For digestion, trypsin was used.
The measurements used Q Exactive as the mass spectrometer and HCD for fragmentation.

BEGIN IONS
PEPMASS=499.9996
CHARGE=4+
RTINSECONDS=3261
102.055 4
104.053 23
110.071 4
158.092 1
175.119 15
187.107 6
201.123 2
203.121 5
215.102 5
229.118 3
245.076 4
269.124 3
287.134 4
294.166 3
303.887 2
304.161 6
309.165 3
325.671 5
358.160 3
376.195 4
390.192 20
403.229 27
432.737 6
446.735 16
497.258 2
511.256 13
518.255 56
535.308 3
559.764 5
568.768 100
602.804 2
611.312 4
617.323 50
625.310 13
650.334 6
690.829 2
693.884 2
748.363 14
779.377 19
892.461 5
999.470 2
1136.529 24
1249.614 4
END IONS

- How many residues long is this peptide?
  The peptide is 16 residues long.

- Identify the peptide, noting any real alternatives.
  HRLQN[Deamidated]EIEDLMVDVER, probability 95%

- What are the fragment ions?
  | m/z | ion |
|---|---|
| 102.055 | imm E |
| 104.053 | imm M |
| 110.071 | imm H |
| 158.092 | y1-NH3+ |
| 175.119 | y1+ |
| 187.107 | internal VD-CO |
| 201.123 | internal DL-CO |
| 215.102 | internal VD |
| 229.118 | internal DL |
| 245.076 | internal N[Deamidated]E |
| 287.134 | y2-NH3+ |
| 294.166 | b2+ |
| 304.161 | y2+ |
| 309.165 | y5++ |
| 325.671 | b5++ |
| 358.160 | internal N[Deamidated]EI |
| 390.192 | b6++ |
| 403.229 | y3+ |
| 446.735 | b7++ |
| 511.256 | b8++ |
| 518.255 | y4+ |
| 535.308 | b4+ |
| 559.764 | b9-H2O++ |
| 568.768 | b9++ |
| 617.323 | y5+ |
| 625.310 | b10++ |
| 650.334 | b5+ |
| 690.829 | b11++ |
| 748.363 | y6+ |
| 779.377 | b6+ |
| 892.461 | b7+ |
| 1136.529 | b9+ |
| 1249.614 | b10+ |

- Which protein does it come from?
  Myosin-6 (MYH6, P13533), residues 1421 to 1436 (not unique: other genes encoding it, 1).

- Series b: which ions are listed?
  b2, b4, b5, b6, b7, b8, b9, b10 and b11.